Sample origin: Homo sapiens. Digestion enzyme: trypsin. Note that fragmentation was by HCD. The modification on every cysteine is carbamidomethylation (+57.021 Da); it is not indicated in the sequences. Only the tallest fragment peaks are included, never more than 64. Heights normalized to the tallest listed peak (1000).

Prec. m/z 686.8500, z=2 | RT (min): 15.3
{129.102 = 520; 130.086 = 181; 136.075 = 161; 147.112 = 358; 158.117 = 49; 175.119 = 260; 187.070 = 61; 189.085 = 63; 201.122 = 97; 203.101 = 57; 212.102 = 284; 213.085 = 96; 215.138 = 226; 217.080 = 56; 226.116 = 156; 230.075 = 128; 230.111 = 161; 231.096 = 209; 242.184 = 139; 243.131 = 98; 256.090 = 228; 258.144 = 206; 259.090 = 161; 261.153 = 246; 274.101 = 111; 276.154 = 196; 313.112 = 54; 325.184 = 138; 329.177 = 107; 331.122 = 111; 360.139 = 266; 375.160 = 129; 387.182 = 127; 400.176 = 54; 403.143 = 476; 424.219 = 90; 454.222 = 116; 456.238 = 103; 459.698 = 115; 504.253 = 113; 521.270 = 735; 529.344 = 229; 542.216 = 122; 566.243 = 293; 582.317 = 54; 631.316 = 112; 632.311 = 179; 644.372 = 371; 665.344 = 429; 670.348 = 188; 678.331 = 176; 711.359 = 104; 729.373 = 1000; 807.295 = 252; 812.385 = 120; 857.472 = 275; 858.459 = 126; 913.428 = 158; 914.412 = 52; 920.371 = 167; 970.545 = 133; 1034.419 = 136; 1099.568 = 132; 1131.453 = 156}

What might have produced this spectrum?
(+43.01)-TEELKPQVEEK, high

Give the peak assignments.
147.112  y1+
276.154  y2+
729.373  y6+
857.472  y7+
970.545  y8+
274.101  b2+
403.143  b3+
129.102  y1-H2O+
130.086  y1-NH3+
258.144  y2-H2O+
387.182  y3-H2O+
711.359  y6-H2O+
256.090  b2-H2O+
678.331  precursor-NH3++
325.184  int. PQV

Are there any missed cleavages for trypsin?
No.

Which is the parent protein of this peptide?
Ras GTPase-activating protein-binding protein 2 (G3BP2, Q9UN86), residues 206 to 216.

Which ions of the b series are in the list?
b2 and b3.